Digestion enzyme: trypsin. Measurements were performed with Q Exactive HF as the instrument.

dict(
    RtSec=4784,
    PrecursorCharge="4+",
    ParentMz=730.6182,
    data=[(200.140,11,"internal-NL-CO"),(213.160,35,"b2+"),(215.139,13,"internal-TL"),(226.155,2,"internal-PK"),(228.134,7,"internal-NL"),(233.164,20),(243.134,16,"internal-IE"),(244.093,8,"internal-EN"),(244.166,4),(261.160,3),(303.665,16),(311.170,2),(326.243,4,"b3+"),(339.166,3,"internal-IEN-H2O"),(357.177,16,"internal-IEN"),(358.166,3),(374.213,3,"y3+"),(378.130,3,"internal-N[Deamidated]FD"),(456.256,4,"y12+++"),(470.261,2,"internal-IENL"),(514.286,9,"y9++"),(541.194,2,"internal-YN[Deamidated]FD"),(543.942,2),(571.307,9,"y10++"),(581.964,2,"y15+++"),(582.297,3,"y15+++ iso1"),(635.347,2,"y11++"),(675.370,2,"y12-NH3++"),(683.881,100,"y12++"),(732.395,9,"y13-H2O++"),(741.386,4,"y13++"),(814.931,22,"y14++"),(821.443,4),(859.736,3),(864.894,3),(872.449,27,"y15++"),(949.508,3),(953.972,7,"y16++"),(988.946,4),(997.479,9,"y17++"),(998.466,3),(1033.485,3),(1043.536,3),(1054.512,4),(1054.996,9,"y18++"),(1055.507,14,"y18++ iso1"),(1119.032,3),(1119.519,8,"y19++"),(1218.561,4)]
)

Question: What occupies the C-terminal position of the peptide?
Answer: Arginine, symbol R.

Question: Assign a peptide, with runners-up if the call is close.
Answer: LVIENLEDSYN[Deamidated]FDPKNPTLRGEQAR, probability 0.98